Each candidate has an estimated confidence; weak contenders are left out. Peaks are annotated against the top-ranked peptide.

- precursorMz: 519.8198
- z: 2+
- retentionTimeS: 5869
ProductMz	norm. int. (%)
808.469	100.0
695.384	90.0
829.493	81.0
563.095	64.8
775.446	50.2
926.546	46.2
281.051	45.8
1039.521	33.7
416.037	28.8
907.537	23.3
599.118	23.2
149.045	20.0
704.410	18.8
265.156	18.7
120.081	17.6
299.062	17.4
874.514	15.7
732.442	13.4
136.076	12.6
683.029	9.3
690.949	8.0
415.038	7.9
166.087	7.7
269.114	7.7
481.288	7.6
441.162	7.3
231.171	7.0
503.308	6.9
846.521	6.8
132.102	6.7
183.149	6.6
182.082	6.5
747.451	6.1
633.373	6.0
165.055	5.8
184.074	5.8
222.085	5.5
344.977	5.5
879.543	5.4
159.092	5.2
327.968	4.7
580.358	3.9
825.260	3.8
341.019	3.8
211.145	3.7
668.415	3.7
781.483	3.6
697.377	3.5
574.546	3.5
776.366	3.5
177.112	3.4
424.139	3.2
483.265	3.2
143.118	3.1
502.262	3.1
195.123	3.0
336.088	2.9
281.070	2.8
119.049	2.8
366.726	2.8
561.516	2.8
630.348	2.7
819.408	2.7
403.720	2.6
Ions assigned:
y1 +L: 132.102
y2 +V: 231.171
b4: 481.288
b5 +V: 580.358
b6 +D: 695.384
b7 +L: 808.469
b8 +V: 907.537
a8: 879.543
Candidates:
1) RLPNVDLVL (near certain, 99%)
Modifications: none
Elemental formula: C47H83N13O13
Precursor mass error: +1.7 ppm
Matched intensity: 26%
Source protein: Laminin subunit beta-3 (LAMB3, Q13751)
Location: 941-949
Neutral mass: 1037.625 Da

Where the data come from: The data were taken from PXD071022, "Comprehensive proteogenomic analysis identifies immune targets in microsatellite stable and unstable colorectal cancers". The sample analysed here came from Homo sapiens. Digestion protocol: none (no protease). These spectra were measured on Orbitrap Ascend.